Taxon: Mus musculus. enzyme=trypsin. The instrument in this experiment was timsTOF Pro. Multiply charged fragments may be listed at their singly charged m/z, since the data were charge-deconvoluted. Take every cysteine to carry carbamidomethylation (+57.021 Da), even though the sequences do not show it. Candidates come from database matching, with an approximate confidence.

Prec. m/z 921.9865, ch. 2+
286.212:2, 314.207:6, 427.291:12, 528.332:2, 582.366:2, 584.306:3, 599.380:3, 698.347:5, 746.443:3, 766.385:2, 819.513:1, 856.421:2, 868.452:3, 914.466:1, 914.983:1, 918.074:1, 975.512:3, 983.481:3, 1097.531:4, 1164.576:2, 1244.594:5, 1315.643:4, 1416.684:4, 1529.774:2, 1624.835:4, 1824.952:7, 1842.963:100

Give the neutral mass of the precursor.
1841.958 Da = 2 × (m/z − 1.00728).

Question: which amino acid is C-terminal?
Leucine or isoleucine, written L/I.

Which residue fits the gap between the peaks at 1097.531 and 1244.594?
Observed 147.063, residue mass 147.068, matched to phenylalanine (F).

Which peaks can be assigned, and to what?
[(584.306, "y(5)"), (698.347, "y(6)"), (868.452, "y(8)"), (983.481, "y(9)"), (1097.531, "y(10)"), (1244.594, "y(11)"), (1315.643, "y(12)"), (1416.684, "y(13)"), (1529.774, "y(14)"), (314.207, "b(2)"), (427.291, "b(3)"), (528.332, "b(4)"), (599.380, "b(5)"), (746.443, "b(6)"), (975.512, "b(8)"), (1624.835, "b(14)"), (856.421, "b(15)^2"), (286.212, "a(2)"), (1842.963, "parent")]

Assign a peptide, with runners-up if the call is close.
{"K[hydroxyisobutyryl]VITAFNDGLNHLDSL": 0.90}

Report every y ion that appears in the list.
y5, y6, y8, y9, y10, y11, y12, y13 and y14.

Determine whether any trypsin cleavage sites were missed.
There are none.